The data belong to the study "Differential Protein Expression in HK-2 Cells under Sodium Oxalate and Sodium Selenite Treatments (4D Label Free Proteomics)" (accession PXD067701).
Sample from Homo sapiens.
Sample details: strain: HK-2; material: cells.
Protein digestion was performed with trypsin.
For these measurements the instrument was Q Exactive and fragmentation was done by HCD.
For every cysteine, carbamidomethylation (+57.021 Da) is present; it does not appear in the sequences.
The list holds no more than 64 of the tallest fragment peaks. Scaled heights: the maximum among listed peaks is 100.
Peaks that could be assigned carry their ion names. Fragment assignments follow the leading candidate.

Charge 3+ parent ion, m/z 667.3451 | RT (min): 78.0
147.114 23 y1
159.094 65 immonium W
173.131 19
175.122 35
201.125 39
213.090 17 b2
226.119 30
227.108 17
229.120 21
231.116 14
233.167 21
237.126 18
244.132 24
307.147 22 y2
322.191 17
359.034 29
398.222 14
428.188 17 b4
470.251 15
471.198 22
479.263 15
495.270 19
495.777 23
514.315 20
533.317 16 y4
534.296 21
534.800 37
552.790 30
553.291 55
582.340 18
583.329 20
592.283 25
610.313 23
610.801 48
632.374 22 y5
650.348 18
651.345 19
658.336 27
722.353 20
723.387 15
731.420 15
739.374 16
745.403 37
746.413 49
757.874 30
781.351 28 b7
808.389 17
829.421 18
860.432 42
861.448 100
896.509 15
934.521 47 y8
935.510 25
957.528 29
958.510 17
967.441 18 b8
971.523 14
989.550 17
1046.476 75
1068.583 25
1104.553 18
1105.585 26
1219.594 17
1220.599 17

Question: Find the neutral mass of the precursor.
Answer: The neutral mass is 1999.013 Da, from (m/z − 1.00728) × 3.

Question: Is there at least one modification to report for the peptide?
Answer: No, there is none to report.

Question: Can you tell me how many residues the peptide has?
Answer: Length: 17 residues.

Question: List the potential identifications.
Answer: DPSQPQQWVSSQVLLCK
Probability correct: 0.99
Also possible: none

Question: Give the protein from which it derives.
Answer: Transmembrane protein 201 (TMEM201, Q5SNT2), residues 106 to 122.

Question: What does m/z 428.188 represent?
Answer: For m/z 428.188, the assignment is b4: the first 4 residues (DPSQ), charge 1+.